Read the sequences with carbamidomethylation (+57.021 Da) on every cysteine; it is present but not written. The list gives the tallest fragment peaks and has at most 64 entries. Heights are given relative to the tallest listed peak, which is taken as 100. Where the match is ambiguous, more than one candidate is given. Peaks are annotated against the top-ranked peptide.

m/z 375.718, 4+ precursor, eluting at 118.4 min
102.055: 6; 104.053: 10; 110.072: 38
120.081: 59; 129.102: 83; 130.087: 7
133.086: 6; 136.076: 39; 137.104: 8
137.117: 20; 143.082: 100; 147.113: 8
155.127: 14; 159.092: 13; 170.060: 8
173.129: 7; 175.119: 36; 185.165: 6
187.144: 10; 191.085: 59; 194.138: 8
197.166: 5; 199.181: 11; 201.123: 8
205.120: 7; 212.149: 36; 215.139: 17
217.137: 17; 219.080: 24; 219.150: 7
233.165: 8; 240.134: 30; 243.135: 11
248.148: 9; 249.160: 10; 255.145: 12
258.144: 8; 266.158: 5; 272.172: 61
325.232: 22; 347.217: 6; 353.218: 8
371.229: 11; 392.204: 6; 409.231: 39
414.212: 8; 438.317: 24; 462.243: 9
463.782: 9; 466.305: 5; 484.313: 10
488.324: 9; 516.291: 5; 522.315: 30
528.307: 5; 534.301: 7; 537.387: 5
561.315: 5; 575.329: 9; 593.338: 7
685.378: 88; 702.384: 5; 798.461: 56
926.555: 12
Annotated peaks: y1 +R (175.12), y2 +P (272.17), y3 +H (409.23), y3²⁺ (205.12), y4 +I (522.32), y5 +Y (685.38), y6 +I (798.46), y7 +K (926.56), y7²⁺ (463.78), y8²⁺ +E (528.31), b2 +IS (201.12), b6 (702.38), y2-NH3 (255.15), y3-NH3 (392.20), a2 (173.13), int(LEK-H2O) (353.22), int(LEK) (371.23), int(YIH) (414.21), int(LEKI) (484.31), imm E (102.06), imm M (104.05), imm H (110.07), imm Y (136.08)
Suggested sequence: ISMLEKIYIHPR (confident, 99%)
PTMs: none
Elemental formula: C69H114N18O17S
Calculated mass: 1498.8330 Da
Cleavages seen: 9 of 11
Protein match: Prothrombin (F2, P00734)
Precursor neutral mass: 1498.843 Da
Residues the ladder does not order: I1-S2, M3-L4

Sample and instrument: The sample material stems from Homo sapiens. Conditions of this sample: material: breast tumour tissue (FFPE) spiked with super-SILAC mix. Proteolysis: trypsin. Fragmentation was carried out by HCD.